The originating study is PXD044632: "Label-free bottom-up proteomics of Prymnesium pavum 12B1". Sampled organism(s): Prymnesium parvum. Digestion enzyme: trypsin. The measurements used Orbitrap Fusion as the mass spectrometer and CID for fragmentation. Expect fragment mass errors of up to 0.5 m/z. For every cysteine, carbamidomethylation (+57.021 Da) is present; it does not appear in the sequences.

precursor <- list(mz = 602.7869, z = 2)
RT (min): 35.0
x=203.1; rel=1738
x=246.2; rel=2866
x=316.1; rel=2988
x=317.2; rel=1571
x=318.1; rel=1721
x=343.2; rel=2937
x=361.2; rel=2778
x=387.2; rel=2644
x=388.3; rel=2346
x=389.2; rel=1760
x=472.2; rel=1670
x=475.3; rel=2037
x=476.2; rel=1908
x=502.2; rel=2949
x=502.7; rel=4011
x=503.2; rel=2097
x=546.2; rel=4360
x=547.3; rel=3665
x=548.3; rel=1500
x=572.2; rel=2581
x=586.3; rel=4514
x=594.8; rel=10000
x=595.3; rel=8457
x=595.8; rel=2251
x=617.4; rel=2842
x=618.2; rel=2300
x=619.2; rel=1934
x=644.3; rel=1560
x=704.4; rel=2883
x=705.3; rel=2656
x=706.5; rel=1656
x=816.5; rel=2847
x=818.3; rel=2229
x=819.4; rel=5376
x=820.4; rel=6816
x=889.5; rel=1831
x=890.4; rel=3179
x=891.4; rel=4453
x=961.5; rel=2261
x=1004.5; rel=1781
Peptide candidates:
1. MALANSAANDAR: 0.99
Modifications: none | Formula: C47H81N17O18S | Precursor mass error: -6.1 ppm | Share of listed intensity explained: 26% | Bond coverage: 9 of 11 | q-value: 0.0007 | Taxon: Prymnesium parvum | Neutral mass: 1203.559 Da
Peak labels:
203.1 b2
246.2 y2
316.1 b3
343.2 y3-H2O
361.2 y3
387.2 b4
475.3 y4
546.2 y5
617.4 y6
704.4 y7
818.3 y8
889.5 y9